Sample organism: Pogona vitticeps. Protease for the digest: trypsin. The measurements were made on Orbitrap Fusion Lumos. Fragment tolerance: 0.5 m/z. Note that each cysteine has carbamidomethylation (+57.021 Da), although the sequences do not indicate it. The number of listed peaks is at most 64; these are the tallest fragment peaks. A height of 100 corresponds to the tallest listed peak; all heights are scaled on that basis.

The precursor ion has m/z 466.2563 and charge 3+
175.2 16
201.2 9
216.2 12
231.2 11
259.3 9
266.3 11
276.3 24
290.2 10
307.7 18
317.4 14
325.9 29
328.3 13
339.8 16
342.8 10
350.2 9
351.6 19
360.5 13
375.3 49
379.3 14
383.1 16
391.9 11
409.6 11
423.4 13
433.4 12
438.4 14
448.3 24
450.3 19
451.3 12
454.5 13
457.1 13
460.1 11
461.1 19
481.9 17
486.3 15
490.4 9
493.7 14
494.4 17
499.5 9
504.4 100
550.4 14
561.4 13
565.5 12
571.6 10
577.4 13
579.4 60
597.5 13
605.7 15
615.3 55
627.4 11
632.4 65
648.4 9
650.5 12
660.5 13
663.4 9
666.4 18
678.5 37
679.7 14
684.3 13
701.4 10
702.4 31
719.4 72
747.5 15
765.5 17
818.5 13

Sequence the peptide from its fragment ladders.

The uncharged mass of the precursor at m/z 466.2563 (3+) is 1395.747 Da.

Starting from water plus a proton (19.018), the y series reads from the C-terminus:
y1 175.2: +156.2 = R
y2 276.3: +101.1 = T
y3 375.3: +99.0 = V
y4 504.4: +129.1 = E
y5 632.4: +128.0 = K/Q
y6 719.4: +87.0 = S
y7 818.5: +99.1 = V
Spacing between the final y ion and MH+: 578.3 = an unassigned stretch

The b ions, taken from the N-terminus, build up from a proton (1.007):
b2 266.3: +265.3 = a gap that could be H + K/Q
b3 379.3: +113.0 = L/I
b4 450.3: +71.0 = A
b5 579.4: +129.1 = E
b6 678.5: +99.1 = V
b7 765.5: +87.0 = S

What the steps support is (265.3 Da)LAEVS(K/Q)EVTR; they leave the rest open. L = Leu or Ile.

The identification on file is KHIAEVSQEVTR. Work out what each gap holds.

265.3 Da is KH, whose residues add up to 265.154.
The whole peptide comes to 1395.747 Da, against 1395.747 measured.

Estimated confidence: 0.99
Ions assigned: 175.2 is y1, 266.3 is b2, 276.3 is y2, 290.2 is b5++, 339.8 is b6++, 360.5 is y6++, 375.3 is y3, 379.3 is b3, 450.3 is b4, 504.4 is y4, 561.4 is b10++ or b5-H2O, 579.4 is b5, 632.4 is y5, 678.5 is b6, 719.4 is y6, 747.5 is b7-H2O, 765.5 is b7, 818.5 is y7